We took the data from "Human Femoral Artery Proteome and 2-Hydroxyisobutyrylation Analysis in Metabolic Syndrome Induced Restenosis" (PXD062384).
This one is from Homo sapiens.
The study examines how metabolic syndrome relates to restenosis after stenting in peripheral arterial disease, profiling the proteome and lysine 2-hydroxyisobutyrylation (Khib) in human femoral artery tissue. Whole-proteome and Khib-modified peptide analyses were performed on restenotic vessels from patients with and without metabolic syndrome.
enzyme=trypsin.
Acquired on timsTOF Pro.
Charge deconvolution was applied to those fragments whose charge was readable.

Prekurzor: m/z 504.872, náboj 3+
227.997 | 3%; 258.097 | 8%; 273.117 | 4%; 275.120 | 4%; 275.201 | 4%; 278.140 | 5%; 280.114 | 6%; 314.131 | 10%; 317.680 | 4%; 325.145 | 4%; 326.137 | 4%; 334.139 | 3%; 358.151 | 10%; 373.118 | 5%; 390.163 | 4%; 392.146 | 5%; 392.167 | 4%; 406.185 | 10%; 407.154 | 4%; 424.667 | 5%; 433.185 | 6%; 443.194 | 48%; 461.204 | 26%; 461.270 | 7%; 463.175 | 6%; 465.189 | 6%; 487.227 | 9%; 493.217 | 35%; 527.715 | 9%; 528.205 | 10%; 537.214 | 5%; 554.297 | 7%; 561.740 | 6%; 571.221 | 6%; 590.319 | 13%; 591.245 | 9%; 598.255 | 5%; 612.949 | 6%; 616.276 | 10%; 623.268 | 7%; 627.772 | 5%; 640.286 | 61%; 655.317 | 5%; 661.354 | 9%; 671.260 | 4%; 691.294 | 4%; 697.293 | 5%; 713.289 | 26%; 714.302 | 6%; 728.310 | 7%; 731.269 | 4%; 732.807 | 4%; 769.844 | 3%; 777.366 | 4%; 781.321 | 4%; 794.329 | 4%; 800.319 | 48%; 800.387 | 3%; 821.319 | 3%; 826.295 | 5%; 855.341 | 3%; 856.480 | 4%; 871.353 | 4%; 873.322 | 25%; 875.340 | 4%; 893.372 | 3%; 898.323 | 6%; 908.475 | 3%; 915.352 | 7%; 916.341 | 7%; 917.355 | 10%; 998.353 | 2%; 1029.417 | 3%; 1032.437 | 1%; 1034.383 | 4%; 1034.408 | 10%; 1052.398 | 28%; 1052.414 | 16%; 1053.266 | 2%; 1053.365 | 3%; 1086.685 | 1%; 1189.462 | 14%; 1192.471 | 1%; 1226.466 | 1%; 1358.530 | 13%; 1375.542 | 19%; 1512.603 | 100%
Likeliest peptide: HWHHN(+0.98)C(+57.02)FSC(+57.02)AR (0.99)
Modified residues: deamidation on N5, carbamidomethylation on C6 and carbamidomethylation on C9; Chemical formula: C64H85N23O17S2; Calculated monoisotopic mass: 1511.5935 Da; Explained intensity: 57%; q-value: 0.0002; From protein: Four and a half LIM domains protein 3 (FHL3, Q13643); Residues: 243-253; Organism: Homo sapiens; Precursor neutral mass: 1511.594 Da; Order taken from the database: C9-R11
Explained peaks: y6-NH3++ = 392.146; y3+ = 406.185; b3-H2O+ = 443.194; b3+ = 461.204; y4+ = 493.217; b4+ = 598.255; y5-NH3+ = 623.268; y5+ = 640.286; b5+ = 713.289; y6+ = 800.319; b6+ = 873.322; y7-NH3+ = 898.323; y7+ = 915.352; y8-H2O+ = 1034.383; y8+ = 1052.398; y9+ = 1189.462; y10-NH3+ = 1358.530; y10+ = 1375.542; p+ = 1512.603